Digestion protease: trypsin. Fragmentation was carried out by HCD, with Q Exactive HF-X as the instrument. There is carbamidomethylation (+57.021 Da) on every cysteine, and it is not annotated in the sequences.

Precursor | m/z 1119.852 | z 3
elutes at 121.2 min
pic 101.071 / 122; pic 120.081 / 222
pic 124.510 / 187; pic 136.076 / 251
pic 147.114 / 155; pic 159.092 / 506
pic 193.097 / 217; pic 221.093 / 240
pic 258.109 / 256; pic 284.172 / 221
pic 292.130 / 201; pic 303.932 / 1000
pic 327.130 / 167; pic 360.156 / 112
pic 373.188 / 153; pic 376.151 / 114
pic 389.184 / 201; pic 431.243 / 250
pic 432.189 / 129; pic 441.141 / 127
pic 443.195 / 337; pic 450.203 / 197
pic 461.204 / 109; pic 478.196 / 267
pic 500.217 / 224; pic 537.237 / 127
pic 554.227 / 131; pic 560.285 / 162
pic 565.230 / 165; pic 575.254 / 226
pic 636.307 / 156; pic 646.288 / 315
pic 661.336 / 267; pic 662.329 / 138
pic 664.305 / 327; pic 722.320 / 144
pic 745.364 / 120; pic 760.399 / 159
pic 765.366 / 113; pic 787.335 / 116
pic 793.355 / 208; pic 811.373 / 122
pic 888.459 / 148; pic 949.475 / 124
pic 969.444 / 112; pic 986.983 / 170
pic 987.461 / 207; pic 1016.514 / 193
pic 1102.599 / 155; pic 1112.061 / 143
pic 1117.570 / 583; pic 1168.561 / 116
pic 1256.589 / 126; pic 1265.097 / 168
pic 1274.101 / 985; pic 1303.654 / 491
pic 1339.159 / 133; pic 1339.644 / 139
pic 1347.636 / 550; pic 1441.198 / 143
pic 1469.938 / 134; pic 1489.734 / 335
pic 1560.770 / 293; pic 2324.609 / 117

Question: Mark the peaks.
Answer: 101.071 -> immonium Q | 120.081 -> immonium F | 136.076 -> immonium Y | 147.114 -> y1 | 159.092 -> immonium W | 193.097 -> a2 | 221.093 -> b2 | 258.109 -> internal AGE | 284.172 -> y2 | 292.130 -> b3 | 327.130 -> internal NPD | 360.156 -> internal FPD | 431.243 -> y3 | 450.203 -> a5 | 461.204 -> internal PDFT | 478.196 -> b5 | 560.285 -> y4 | 565.230 -> b6 | 636.307 -> a7 | 646.288 -> b7-18 | 661.336 -> y5 | 664.305 -> b7 | 745.364 -> y11^2+ | 760.399 -> y6 | 793.355 -> b8-18 | 811.373 -> b8 | 888.459 -> y7 | 986.983 -> y16^2+ | 1016.514 -> y8 | 1117.570 -> y9 | 1265.097 -> y21-18^2+ | 1274.101 -> y21^2+ | 1303.654 -> y10 | 1347.636 -> y22^2+ | 1489.734 -> y11 | 1560.770 -> y12

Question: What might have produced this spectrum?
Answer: GYAGESVFPDFTNPDSIAWWTQQVTEFHK
Chance of being right: 0.99

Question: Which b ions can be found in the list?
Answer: b2, b3, b5, b6, b7 and b8.

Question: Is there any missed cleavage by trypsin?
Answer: None present.

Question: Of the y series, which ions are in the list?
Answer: y1, y2, y3, y4, y5, y6, y7, y8, y9, y10, y11, y12, y16, y21 and y22.